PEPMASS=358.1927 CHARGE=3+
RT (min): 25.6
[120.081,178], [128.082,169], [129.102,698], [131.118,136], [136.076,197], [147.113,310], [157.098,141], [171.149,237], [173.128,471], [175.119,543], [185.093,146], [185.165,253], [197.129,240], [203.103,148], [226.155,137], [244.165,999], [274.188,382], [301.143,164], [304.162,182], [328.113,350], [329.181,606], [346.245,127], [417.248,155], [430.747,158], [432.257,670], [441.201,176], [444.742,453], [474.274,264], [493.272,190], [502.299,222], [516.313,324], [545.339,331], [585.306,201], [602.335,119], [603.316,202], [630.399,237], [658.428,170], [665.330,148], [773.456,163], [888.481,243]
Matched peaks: y1 175.119, y2 304.162, y3 432.257, y4 545.339, y5 658.428, y6 773.456, y7 888.481, y7 2+ 444.742, y8 2+ 493.272, y8 3+ 329.181, b2 185.093, a2 157.098, internal PDD 328.113, internal PDDL 441.201
Peptide candidates:
- SPDDLIKER, 0.99
Modified residues: none; Error: +0.2 ppm; Share of listed intensity explained: 39%; Bond coverage: 8 of 8; Measured neutral mass: 1071.556 Da; Stretches of unproven order: none

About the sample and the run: Sample details: organism: Metallosphaera javensis; material: whole cells; treatment: none (host monoculture). The proteins had been digested by trypsin. The instrument in this experiment was Orbitrap Exploris 480; ions were fragmented by HCD.